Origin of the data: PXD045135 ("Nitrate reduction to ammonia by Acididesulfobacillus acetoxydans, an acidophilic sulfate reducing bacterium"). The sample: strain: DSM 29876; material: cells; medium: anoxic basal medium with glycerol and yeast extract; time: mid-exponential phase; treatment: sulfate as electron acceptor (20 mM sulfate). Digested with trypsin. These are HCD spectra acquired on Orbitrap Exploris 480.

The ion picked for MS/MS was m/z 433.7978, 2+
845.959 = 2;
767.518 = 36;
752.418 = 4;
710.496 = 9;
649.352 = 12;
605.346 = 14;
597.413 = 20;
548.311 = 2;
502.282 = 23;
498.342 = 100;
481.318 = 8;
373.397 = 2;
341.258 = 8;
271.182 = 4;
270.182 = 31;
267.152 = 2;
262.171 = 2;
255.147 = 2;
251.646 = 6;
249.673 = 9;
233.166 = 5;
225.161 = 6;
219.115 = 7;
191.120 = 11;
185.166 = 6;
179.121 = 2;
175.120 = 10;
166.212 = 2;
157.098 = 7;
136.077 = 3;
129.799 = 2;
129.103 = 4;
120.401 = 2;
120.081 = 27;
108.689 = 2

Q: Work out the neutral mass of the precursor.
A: 865.581 Da, which is the difference m/z − 1.00728 multiplied by 2.

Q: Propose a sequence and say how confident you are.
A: VGLVPILR (confidence 99%)

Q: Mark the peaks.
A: 175.120 y1; 498.342 y4; 249.673 y4^2; 597.413 y5; 710.496 y6; 767.518 y7; 157.098 b2; 270.182 b3; 481.318 y4-17; 129.103 a2